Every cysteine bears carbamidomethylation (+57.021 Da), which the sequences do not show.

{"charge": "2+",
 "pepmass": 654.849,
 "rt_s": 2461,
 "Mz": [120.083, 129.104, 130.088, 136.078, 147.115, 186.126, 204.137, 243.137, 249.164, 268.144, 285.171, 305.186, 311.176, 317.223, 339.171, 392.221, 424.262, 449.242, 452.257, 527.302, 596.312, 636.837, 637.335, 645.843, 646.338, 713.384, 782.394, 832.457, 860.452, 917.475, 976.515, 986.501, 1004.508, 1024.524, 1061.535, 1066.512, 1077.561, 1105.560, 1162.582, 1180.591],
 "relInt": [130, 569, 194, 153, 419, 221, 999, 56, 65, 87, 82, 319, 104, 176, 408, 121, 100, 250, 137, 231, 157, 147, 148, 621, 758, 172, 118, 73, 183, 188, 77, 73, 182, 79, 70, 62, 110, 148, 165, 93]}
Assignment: QRIEWFGSTGK (99%)
Molecular formula: C59H89N17O17
Theoretical neutral mass: 1307.6622 Da
Intensity explained: 80%
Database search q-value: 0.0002
Neutral mass: 1307.683 Da
Residues whose order the peaks leave open: Q1-R2, I3-E4
Matched peaks: 204.137 y2, 646.338 parent-17^2, 645.843 parent-18^2, 129.104 y1-18, 147.115 y1, 305.186 y3, 449.242 y5, 527.302 b4, 186.126 y2-18, 130.088 y1-17, 917.475 b7, 860.452 b6, 1004.508 b8, 713.384 b5, 1162.582 b10, 596.312 y6, 1105.560 b9, 120.083 immonium F, 392.221 y4, 782.394 y7, 1077.561 a9, 268.144 b2-17, 285.171 b2, 1024.524 y9, 976.515 a8, 986.501 b8-18, 832.457 a6, 243.137 int IE

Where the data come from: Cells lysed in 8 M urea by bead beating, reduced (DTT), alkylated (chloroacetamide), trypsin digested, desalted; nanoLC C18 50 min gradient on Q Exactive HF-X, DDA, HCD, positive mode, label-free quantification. Experimental condition: material: bacterial cells; medium: meat simulation medium; time: exponential growth phase. Peptides were generated by digestion with trypsin. Run on Q Exactive HF-X, fragmented with HCD.